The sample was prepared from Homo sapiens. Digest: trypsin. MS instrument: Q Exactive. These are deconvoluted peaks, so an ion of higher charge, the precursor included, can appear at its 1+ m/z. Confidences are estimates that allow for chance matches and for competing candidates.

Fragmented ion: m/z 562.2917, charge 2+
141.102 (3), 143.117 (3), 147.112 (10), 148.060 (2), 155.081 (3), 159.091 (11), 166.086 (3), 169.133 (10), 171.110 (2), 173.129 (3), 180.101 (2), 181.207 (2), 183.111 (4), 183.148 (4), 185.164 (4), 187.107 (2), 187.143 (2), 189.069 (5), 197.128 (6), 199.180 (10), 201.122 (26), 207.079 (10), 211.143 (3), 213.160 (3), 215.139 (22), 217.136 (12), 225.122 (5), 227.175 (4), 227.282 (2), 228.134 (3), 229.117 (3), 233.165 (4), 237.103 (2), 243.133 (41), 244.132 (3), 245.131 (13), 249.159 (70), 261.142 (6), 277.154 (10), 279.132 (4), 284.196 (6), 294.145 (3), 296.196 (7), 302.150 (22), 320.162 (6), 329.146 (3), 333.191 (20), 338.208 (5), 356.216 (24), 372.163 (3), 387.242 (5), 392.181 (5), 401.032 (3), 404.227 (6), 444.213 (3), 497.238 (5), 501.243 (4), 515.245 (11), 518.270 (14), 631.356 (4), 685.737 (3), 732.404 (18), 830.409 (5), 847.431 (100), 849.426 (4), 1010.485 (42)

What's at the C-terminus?
K = lysine.

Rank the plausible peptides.
LYDTLNAWK 99%

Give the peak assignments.
147.112 -> y1 | 159.091 -> Imm-W | 187.143 -> int. TL-28 | 197.128 -> int. TL-18 | 215.139 -> int. TL | 228.134 -> int. LN | 249.159 -> a2 | 277.154 -> b2 | 333.191 -> y2 | 372.163 -> int. NAW | 392.181 -> b3 | 404.227 -> y3 | 497.238 -> y8-17^2 | 501.243 -> y4-17 | 518.270 -> y4 | 631.356 -> y5 | 732.404 -> y6 | 830.409 -> y7-17 | 847.431 -> y7 | 1010.485 -> y8

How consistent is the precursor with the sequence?
The expected m/z is 562.2928, making the error -1.9 ppm.

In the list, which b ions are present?
b2 and b3.